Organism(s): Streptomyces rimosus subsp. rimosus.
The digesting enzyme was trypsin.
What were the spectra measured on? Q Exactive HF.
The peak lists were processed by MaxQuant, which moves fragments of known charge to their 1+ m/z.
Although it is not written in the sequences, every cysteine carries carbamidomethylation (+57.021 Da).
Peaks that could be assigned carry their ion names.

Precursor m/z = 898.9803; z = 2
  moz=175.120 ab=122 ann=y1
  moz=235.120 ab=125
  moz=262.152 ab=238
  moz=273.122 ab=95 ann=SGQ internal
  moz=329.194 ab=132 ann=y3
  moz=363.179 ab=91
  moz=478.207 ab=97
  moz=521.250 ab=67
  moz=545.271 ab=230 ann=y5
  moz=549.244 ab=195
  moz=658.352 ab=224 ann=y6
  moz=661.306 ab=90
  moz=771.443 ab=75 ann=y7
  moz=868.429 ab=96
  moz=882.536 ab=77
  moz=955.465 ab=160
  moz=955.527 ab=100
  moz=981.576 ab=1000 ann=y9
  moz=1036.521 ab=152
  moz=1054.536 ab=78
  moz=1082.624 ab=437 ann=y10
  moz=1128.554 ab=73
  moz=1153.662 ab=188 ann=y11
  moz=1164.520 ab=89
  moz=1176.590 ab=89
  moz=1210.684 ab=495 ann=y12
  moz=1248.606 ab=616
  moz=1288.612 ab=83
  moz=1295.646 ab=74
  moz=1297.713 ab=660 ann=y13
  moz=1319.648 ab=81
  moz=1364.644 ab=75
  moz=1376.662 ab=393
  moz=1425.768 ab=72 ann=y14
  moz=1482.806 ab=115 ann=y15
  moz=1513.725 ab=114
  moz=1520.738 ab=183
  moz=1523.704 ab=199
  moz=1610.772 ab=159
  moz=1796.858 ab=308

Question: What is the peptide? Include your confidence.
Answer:
1) VAGSGQSGATPLIISEGPR, 99%

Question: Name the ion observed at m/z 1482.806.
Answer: That peak, m/z 1482.806, is y15: the last 15 residues (GQSGATPLIISEGPR), charge 1+.

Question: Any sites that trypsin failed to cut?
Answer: No.

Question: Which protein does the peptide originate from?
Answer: non-specific serine/threonine protein kinase (pknB2, A0ABY3Z4J3), residues 289 to 307.